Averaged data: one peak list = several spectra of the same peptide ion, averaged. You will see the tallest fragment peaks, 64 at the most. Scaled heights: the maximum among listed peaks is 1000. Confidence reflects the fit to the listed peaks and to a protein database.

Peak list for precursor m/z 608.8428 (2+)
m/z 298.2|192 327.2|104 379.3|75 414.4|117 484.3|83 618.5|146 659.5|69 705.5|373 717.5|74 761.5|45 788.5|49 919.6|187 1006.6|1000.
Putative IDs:
1. PISTLSVSLDGK (confidence 0.90)
PTMs: none
Chemical formula: C53H93N13O19
Calculated mass: 1215.6711 Da
Bonds covered: 4 of 11
Order not shown by the fragments: P1-I2, T4-L5, V7-K12
Fragment annotation:
298.2 b3+
414.4 y4-H2O+
484.3 a5+
618.5 y6+
705.5 y7+
919.6 y9+
1006.6 y10+

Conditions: Organism of origin: Zea mays. The experiment used HCD for fragmentation. Fragment tolerance: 0.5 m/z.